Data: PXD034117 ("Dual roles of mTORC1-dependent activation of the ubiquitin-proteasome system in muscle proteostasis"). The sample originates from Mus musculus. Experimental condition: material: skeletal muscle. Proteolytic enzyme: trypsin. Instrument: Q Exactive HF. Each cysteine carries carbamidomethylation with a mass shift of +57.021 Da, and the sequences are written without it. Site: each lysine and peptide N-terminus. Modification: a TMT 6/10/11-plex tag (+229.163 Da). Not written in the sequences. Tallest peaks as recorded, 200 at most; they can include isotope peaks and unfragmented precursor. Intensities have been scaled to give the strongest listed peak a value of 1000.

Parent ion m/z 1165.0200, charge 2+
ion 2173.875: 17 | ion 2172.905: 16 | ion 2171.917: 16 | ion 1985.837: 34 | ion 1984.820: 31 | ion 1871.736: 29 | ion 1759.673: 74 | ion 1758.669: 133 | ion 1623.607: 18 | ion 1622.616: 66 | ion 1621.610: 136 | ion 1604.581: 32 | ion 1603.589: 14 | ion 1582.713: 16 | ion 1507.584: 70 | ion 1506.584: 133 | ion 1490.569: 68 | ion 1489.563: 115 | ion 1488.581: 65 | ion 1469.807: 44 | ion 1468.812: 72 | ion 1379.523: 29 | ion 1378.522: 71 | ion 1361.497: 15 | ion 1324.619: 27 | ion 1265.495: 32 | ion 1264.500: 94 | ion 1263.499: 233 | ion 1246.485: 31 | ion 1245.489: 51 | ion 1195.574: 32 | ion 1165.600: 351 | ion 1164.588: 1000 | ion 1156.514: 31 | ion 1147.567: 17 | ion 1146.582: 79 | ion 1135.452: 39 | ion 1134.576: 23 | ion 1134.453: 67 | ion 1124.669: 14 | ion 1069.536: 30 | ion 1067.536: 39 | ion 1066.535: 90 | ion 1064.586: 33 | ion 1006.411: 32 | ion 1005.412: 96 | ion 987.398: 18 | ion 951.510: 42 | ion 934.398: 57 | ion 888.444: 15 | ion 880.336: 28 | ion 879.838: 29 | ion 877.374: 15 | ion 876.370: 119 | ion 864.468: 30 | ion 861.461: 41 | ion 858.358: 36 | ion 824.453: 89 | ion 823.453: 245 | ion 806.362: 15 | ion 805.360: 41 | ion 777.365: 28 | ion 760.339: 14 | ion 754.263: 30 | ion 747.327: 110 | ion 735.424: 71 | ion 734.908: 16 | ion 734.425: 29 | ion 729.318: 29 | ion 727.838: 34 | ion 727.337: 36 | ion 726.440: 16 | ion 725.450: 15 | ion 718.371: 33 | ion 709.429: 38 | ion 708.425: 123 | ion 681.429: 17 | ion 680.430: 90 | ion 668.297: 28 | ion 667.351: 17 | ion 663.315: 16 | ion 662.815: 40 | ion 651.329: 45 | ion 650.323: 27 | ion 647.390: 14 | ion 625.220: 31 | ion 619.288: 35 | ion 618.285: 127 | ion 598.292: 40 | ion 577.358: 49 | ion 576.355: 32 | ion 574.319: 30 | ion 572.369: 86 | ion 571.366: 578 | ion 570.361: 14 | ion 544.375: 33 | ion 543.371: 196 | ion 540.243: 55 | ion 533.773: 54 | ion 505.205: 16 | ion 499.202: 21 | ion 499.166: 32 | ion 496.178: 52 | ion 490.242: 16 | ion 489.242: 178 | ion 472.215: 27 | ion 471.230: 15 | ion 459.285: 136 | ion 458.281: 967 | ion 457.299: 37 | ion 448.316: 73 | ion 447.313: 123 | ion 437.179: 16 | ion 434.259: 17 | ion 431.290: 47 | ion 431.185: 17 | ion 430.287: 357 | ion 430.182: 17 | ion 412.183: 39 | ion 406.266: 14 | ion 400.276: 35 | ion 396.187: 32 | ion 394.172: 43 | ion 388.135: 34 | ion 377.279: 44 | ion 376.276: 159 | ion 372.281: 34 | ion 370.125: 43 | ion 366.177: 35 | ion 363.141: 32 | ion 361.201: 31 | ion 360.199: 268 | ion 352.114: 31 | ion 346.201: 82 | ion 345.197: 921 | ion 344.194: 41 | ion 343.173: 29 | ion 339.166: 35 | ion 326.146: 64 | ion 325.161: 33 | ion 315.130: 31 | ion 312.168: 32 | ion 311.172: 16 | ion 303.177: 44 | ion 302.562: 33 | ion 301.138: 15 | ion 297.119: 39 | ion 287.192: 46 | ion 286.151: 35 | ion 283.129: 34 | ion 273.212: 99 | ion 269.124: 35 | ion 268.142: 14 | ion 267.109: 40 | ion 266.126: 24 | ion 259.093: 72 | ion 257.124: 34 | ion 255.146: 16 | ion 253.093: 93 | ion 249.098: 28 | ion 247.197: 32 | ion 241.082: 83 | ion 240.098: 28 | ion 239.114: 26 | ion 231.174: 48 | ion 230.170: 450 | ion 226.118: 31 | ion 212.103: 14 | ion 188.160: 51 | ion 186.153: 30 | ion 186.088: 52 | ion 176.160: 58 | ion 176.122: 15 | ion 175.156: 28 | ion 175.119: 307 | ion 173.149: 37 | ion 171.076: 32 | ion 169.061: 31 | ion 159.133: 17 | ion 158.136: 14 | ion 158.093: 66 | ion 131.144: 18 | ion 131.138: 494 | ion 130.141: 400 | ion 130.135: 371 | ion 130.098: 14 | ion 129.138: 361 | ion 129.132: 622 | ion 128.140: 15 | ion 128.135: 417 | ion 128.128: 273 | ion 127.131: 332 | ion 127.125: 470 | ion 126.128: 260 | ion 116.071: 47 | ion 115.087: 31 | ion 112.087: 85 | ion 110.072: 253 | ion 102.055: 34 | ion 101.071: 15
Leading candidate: DLIHDQDEEEEEEEGQR (confidence 99%)
PTMs: only the fixed ones
Calculated mass: 2328.0192 Da
Protein match: NSFL1 cofactor p47 (Nsfl1c, Q9CZ44)
Location: 77-93
Taxon: Mus musculus
Precursor neutral mass: 2328.025 Da
Peak labels: [(175.119, "y1"), (303.177, "y2"), (360.199, "y3"), (489.242, "y4"), (618.285, "y5"), (747.327, "y6"), (876.370, "y7"), (1005.412, "y8"), (1134.453, "y9"), (1263.499, "y10"), (1378.522, "y11"), (1506.584, "y12"), (1621.610, "y13"), (1758.669, "y14"), (879.838, "y14^2"), (1984.820, "y16"), (345.197, "b1"), (458.281, "b2"), (571.366, "b3"), (708.425, "b4"), (823.453, "b5"), (951.510, "b6"), (1066.535, "b7"), (1195.574, "b8"), (598.292, "b8^2"), (1324.619, "b9"), (662.815, "b9^2"), (727.337, "b10^2"), (1582.713, "b11"), (158.093, "y1-NH3"), (286.151, "y2-NH3"), (343.173, "y3-NH3"), (471.230, "y4-H2O"), (472.215, "y4-NH3"), (729.318, "y6-H2O"), (858.358, "y7-H2O"), (987.398, "y8-H2O"), (1245.489, "y10-H2O"), (1361.497, "y11-NH3"), (1488.581, "y12-H2O"), (1489.563, "y12-NH3"), (1603.589, "y13-H2O"), (1604.581, "y13-NH3"), (430.287, "a2"), (543.371, "a3"), (680.430, "a4"), (1156.514, "p-NH3^2"), (186.088, "internal GQ"), (241.082, "internal EE-H2O"), (253.093, "internal HD"), (259.093, "internal EE"), (297.119, "internal EGQ-H2O"), (315.130, "internal EGQ"), (366.177, "internal IHD"), (370.125, "internal EEE-H2O"), (388.135, "internal EEE"), (496.178, "internal HDQD"), (101.071, "immonium Q"), (102.055, "immonium E"), (110.072, "immonium H"), (112.087, "immonium R-NH3"), (230.170, "whole tag"), (126.128, "tag reporter"), (127.125, "tag reporter"), (127.131, "tag reporter"), (128.128, "tag reporter"), (128.135, "tag reporter"), (128.140, "tag reporter"), (129.132, "tag reporter"), (129.138, "tag reporter"), (130.135, "tag reporter"), (130.141, "tag reporter"), (131.138, "tag reporter"), (131.144, "tag reporter"), (176.122, "y1 M+1"), (231.174, "whole tag M+1"), (346.201, "b1 M+1"), (361.201, "y3 M+1"), (431.290, "a2 M+1"), (459.285, "b2 M+1"), (490.242, "y4 M+1"), (544.375, "a3 M+1"), (572.369, "b3 M+1"), (619.288, "y5 M+1"), (663.315, "b9^2 M+1"), (681.429, "a4 M+1"), (709.429, "b4 M+1"), (727.838, "b10^2 M+1"), (824.453, "b5 M+1"), (877.374, "y7 M+1"), (880.336, "y14^2 M+1"), (1006.411, "y8 M+1"), (1067.536, "b7 M+1"), (1135.452, "y9 M+1"), (1246.485, "y10-H2O M+1"), (1264.500, "y10 M+1"), (1265.495, "y10 M+2"), (1379.523, "y11 M+1"), (1490.569, "y12-NH3 M+1"), (1507.584, "y12 M+1"), (1622.616, "y13 M+1"), (1623.607, "y13 M+2"), (1759.673, "y14 M+1"), (1985.837, "y16 M+1")]